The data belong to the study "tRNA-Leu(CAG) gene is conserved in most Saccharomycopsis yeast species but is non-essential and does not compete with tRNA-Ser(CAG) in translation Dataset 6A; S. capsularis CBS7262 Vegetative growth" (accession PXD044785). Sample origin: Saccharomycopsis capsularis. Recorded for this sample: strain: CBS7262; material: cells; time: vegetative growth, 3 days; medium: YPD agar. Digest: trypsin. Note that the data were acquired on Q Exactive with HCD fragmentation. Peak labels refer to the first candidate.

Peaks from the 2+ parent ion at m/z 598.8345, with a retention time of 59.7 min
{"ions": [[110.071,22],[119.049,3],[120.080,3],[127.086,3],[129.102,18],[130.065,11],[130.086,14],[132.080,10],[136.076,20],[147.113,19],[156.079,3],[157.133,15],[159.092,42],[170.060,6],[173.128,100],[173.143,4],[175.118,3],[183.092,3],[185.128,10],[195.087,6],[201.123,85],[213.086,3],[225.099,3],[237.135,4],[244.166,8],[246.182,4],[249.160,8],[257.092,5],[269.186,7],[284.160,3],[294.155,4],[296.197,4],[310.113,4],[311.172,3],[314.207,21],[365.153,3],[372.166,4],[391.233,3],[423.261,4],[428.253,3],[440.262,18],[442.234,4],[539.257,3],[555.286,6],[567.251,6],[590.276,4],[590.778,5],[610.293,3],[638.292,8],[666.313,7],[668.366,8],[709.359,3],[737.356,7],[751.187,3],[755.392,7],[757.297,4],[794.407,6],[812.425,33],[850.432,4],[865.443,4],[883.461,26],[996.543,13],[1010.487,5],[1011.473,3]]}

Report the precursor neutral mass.
M = (m/z − 1.00728) × 2 = 1195.654 Da.

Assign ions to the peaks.
147.113 is y(1); 246.182 is y(2); 440.262 is y(4); 555.286 is y(5); 668.366 is y(6); 812.425 is y(8); 883.461 is y(9); 442.234 is y(9)(2+); 996.543 is y(10); 201.123 is b(2); 314.207 is b(3); 129.102 is y(1)-H2O; 130.086 is y(1)-NH3; 794.407 is y(8)-H2O; 865.443 is y(9)-H2O; 296.197 is b(3)-H2O; 173.128 is a(2); 157.133 is LA-CO internal; 185.128 is LA internal; 195.087 is GH internal; 237.135 is HV internal; 294.155 is GHV internal; 310.113 is DGH internal; 110.071 is imm H

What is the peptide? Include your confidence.
SLLAGSLDGHVK
Chance of being right: 99%

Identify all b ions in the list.
b2 and b3.